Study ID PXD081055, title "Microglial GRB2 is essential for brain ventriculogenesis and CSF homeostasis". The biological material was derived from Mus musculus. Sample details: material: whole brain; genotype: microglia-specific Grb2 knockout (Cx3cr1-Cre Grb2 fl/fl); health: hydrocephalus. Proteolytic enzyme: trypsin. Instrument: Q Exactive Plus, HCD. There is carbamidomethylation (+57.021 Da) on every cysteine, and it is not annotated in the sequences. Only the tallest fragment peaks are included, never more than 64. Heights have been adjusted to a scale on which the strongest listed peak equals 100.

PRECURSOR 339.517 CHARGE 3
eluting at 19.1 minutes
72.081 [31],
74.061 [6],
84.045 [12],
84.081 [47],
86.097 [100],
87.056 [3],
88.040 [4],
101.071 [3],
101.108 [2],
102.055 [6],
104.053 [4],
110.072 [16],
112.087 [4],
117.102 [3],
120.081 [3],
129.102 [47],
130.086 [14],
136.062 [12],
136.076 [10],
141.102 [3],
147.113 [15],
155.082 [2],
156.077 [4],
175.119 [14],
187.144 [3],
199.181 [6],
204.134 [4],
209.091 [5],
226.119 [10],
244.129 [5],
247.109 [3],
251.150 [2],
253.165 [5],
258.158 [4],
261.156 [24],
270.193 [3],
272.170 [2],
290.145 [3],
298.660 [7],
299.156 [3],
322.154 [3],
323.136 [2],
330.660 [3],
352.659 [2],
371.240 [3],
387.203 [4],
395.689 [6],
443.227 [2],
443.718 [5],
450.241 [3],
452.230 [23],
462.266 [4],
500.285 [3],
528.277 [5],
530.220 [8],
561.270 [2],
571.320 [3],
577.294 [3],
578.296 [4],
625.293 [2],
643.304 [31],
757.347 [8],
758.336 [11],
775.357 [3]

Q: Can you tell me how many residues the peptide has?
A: The peptide has 8 residues.

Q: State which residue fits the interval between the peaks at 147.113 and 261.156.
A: The distance between the peaks is 114.043, which fits the residue mass of asparagine (N), 114.043.

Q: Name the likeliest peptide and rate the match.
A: LLREEDNK
Estimated probability: 95%

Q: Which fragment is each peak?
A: 74.061 = y1++; 84.045 = immonium E-H2O; 84.081 = immonium K-NH3; 86.097 = immonium L/I; 87.056 = immonium N; 88.040 = immonium D; 101.108 = immonium K; 102.055 = immonium E; 112.087 = immonium R-NH3; 129.102 = y1-H2O; 130.086 = y1-NH3; 147.113 = y1; 199.181 = a2; 244.129 = y2-NH3; 261.156 = y2; 395.689 = y6++; 443.227 = y7-H2O++; 443.718 = y7-NH3++; 452.230 = y7++; 528.277 = internal LREE; 530.220 = internal REED